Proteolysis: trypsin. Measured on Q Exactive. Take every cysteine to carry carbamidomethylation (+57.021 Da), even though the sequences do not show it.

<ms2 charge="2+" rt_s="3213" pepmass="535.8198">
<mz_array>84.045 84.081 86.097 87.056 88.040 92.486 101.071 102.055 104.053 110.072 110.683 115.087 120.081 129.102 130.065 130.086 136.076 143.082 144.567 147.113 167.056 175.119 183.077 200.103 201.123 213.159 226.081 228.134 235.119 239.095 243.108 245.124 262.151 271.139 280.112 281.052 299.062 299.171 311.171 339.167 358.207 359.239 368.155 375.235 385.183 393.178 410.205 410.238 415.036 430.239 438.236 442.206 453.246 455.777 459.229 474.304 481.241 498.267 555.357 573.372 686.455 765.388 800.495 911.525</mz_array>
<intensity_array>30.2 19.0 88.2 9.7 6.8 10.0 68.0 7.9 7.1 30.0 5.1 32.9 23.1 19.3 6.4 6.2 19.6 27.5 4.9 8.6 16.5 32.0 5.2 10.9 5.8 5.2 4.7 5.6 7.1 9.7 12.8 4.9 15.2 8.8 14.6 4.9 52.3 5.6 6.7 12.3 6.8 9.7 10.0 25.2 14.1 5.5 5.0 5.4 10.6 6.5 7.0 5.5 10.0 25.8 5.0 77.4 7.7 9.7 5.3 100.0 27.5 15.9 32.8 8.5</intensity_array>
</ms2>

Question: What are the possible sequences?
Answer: AAQNLVVLSR (firm)

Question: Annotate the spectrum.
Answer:
ion	m/z
y5	573.372
Imm-L/I	86.097
y4	474.304
Imm-Q	101.071
a2	115.087
y7	800.495
y1	175.119
Imm-Q-17	84.045
b2	143.082
y6	686.455
y8-18^2	455.777
y3	375.235
y2	262.151
b4	385.183
int. QN	243.108
int. AQ	200.103
b4-17	368.155
Imm-N	87.056
b5	498.267
b3	271.139
y8-17	911.525
b5-17	481.241
y3-17	358.207
int. LS	201.123
int. NL	228.134
y5-18	555.357
int. LV	213.159
y2-17	245.124